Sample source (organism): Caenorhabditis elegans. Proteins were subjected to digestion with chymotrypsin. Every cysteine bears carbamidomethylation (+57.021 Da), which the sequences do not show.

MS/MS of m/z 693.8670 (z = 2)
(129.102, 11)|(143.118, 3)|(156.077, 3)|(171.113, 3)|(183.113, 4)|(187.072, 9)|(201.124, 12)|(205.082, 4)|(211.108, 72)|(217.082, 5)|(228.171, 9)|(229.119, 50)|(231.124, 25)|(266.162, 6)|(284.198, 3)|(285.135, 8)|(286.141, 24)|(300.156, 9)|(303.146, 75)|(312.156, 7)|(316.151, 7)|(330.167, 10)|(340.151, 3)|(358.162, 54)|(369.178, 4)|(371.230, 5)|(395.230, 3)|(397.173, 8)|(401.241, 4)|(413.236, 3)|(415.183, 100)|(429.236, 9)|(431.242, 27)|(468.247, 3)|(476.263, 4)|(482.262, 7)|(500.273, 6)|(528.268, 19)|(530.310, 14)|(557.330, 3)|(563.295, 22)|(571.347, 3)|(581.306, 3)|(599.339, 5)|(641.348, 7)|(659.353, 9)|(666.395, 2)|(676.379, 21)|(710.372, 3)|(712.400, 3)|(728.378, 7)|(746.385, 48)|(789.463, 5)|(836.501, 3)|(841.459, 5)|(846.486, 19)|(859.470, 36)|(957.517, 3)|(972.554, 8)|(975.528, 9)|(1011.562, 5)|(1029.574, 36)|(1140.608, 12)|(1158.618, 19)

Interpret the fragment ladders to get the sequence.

The precursor ion (m/z 693.8670, charge 2+) has a neutral mass of 1385.719 Da.

Reading the y ions from the C-terminus, with water plus a proton (19.018) as the start:
y2 303.146: +284.128 = a gap that may be F + H (this step gives no order)
y3 431.242: +128.096 = K
y4 530.310: +99.068 = V
y5 659.353: +129.043 = E
y6 746.385: +87.032 = S
y7 859.470: +113.085 = L/I
y8 972.554: +113.084 = L/I
y9 1029.574: +57.020 = G
y10 1158.618: +129.044 = E
Gap from the last y ion to MH+: 228.11 = a gap that may be D + L/I, or E + V, or M + P (this step gives no order)

We read the b series from the N-terminus, starting from a proton (1.007):
b2 229.119: +228.112 = a gap that may be D + L/I, or E + V, or M + P (this step gives no order)
b3 358.162: +129.043 = E
b4 415.183: +57.021 = G
b5 528.268: +113.085 = L/I
b6 641.348: +113.080 = L/I
b7 728.378: +87.030 = S

Reading, N- to C-terminus: [228.112 Da]EGLLSEVK[284.128 Da] (unresolved stretches are given as masses). Mass does not tell L from I, so L stands for either.

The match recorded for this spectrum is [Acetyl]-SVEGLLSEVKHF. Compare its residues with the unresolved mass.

The gap of 228.112 is [Acetyl]-SV, calculated 228.111.
The gap of 284.128 is HF, calculated 284.127.
Peptide mass: 1385.719 Da (calculated).

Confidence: high
Peak identities:
303.146 y2 +HF
431.242 y3 +K
530.310 y4 +V
659.353 y5 +E
746.385 y6 +S
859.470 y7 +L
972.554 y8 +L
1029.574 y9 +G
1158.618 y10 +E
229.119 b2 +[Acetyl]-SV
358.162 b3 +E
415.183 b4 +G
528.268 b5 +L
641.348 b6 +L
728.378 b7 +S
285.135 y2-H2O
841.459 y7-H2O
1011.562 y9-H2O
1140.608 y10-H2O
211.108 b2-H2O
340.151 b3-H2O
397.173 b4-H2O
710.372 b7-H2O
201.124 a2
330.167 a3
500.273 a5
143.118 GL-CO internal
171.113 GL internal
187.072 EG internal
217.082 SE internal
228.171 VK internal
266.162 KH internal
284.198 GLL internal
286.141 VEG internal
300.156 EGL internal
316.151 SEV internal
371.230 GLLS internal
429.236 LSEV internal